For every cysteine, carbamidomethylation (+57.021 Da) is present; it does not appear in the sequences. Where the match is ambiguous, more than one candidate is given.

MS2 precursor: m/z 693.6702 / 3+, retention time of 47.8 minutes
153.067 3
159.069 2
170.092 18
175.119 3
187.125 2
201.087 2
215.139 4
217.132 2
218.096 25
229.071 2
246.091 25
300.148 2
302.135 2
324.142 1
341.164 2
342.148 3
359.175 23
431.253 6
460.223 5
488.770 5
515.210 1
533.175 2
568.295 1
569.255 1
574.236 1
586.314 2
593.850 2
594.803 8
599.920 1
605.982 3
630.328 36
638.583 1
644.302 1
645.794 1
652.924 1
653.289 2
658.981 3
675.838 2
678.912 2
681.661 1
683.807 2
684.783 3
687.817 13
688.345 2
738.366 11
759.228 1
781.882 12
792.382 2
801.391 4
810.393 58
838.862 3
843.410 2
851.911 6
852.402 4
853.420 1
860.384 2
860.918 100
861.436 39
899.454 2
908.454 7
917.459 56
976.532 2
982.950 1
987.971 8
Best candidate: NMLTGSTDAPDDAQLAFRR - very high, 99%
Formula: C86H139N27O31S; Mass error: +1.8 ppm; Intensity explained: 72%; Bonds covered: 9 of 18; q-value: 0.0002; Source protein: Zinc knuckle domain-containing protein (TGME49_244840, A0A125YMX5); Location: 92-110
Identified fragments: 175.119 y1 +R | 431.253 y7^2 | 976.532 y8 +D | 488.770 y8^2 | 630.328 y11^2 +APD | 738.366 y13^2 +TD | 781.882 y14^2 +S | 810.393 y15^2 +G | 860.918 y16^2 +T | 917.459 y17^2 +L | 246.091 b2 +NM | 359.175 b3 +L | 460.223 b4 +T | 801.391 y15-H2O^2 | 851.911 y16-H2O^2 | 852.402 y16-NH3^2 | 908.454 y17-H2O^2 | 341.164 b3-H2O | 342.148 b3-NH3 | 218.096 a2 | 215.139 internal-LT

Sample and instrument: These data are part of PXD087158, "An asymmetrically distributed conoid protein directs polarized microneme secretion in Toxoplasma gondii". Species sampled: Toxoplasma gondii ME49. Conditions of this sample: extract: streptavidin enrichment of biotinylated proteins, in-gel tryptic digest. Proteins were digested with trypsin.